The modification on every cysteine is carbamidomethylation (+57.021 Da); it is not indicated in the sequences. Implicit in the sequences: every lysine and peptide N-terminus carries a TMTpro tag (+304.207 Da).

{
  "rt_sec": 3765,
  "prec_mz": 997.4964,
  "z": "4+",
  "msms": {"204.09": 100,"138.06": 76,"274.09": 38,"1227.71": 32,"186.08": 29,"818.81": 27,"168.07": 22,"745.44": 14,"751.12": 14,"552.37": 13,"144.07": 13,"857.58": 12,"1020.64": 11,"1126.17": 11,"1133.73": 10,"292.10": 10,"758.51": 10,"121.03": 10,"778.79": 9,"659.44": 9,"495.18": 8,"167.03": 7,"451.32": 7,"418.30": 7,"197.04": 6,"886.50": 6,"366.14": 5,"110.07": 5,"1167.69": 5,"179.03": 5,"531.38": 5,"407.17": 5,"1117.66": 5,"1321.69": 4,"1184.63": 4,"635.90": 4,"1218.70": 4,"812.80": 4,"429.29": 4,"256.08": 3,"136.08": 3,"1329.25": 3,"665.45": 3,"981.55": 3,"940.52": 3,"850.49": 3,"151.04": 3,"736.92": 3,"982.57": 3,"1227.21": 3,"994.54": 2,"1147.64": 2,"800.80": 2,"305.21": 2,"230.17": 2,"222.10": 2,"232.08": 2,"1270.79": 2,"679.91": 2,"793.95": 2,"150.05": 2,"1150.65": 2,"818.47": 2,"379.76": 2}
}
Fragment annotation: no ion series assigned
What it could be: none found
Precursor neutral mass: 3985.956 Da

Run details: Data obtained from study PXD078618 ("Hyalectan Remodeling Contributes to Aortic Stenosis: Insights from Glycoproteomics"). The sample originates from Homo sapiens. Sample conditions: material: aortic valve leaflet; extract: guanidine HCl extract, glycopeptide enriched (HILIC-Z); multiplexed groups: control valve, noncalcified and calcified regions of diseased valve, pooled reference. Digested with trypsin. Fragmentation was carried out by HCD, with Orbitrap Ascend as the instrument.